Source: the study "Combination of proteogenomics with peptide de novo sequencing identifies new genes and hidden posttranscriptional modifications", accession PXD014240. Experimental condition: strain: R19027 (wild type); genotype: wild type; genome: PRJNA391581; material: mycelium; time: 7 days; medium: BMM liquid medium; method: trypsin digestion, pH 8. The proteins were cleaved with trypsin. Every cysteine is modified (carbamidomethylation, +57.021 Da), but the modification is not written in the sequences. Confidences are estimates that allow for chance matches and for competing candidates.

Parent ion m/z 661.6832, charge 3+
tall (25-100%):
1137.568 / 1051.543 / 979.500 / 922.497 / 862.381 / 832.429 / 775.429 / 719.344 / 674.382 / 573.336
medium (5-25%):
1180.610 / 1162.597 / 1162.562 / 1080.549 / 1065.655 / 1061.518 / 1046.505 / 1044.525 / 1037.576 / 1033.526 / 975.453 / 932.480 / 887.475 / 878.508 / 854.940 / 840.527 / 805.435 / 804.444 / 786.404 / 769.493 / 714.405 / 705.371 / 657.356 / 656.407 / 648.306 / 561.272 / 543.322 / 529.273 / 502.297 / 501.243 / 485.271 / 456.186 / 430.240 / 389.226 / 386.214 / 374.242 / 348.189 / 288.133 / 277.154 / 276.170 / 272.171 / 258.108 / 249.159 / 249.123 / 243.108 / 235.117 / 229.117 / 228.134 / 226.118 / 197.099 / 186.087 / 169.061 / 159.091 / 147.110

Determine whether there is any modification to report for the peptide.
No modification to report.

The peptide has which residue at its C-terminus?
K = lysine.

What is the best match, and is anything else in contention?
1) FKKDWVQEFTTAQNLK (confidence 0.99)

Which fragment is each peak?
y7 at 775.429; y6 at 674.382; y8 at 922.497; y5 at 573.336; y9 at 1051.543; y3 at 374.242; y4 at 502.297; b6 at 804.444; y10-NH3 at 1162.562; immonium W at 159.091; y4-NH3 at 485.271; b5 at 705.371; y6-NH3 at 657.356; b2 at 276.170; internal-KDWV at 529.273; y9-H2O at 1033.526; y1 at 147.110
Probable co-eluting peptide: GQGTFIAFDNPR (2+), giving b2 at 186.087; b3 at 243.108; y2 at 272.171; y3 at 386.214; y4 at 501.243; y5 at 648.306; y6 at 719.344; y7 at 832.429; y8 at 979.500; y9 at 1080.549; y10 at 1137.568